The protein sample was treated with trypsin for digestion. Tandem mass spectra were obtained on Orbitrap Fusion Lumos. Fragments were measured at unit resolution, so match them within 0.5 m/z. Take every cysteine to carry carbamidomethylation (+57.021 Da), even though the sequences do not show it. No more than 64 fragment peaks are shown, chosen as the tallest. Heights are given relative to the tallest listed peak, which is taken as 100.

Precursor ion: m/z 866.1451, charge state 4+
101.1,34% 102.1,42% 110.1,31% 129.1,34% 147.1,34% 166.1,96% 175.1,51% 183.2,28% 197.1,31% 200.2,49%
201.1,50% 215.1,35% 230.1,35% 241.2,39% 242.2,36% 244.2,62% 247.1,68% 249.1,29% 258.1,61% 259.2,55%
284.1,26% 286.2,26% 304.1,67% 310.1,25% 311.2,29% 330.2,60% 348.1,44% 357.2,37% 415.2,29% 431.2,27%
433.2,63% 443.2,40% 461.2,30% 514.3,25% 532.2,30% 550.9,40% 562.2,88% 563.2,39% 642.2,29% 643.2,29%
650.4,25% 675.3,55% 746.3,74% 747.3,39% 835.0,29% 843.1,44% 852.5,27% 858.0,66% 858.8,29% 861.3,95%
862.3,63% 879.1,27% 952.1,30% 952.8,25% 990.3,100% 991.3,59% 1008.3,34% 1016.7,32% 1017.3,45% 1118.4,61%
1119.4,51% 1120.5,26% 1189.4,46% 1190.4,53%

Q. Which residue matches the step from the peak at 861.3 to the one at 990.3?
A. Spacing 129.0 -> glutamate (E), residue mass 129.0.

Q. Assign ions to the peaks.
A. 175.1 is y1 +R; 304.1 is y2 +E; 433.2 is y3 +E; 562.2 is y4 +E; 675.3 is y5 +I; 746.3 is y6 +A; 861.3 is y7 +D; 431.2 is y7 2+; 990.3 is y8 +E; 1118.4 is y9 +Q; 1189.4 is y10 +A; 247.1 is b2 +VM(ox); 348.1 is b3 +T; 461.2 is b4 +L; 532.2 is b5 +A; 952.1 is b17 2+; 1016.7 is b18 2+ +E; 415.2 is y3-H2O; 443.2 is b4-H2O; 514.3 is b5-H2O; 110.1 is Imm-H; 563.2 is y4 isotope; 747.3 is y6 isotope; 862.3 is y7 isotope; 991.3 is y8 isotope; 1119.4 is y9 isotope

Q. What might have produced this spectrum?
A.
- VM(ox)TLAESM(ox)TEHPELTAEEIQAQEDAIEEER | secure

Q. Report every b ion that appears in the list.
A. b2, b3, b4, b5, b17 and b18.

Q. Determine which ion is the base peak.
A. The identity of the m/z 990.3 peak is y8: the last 8 residues (EDAIEEER), charge 1+.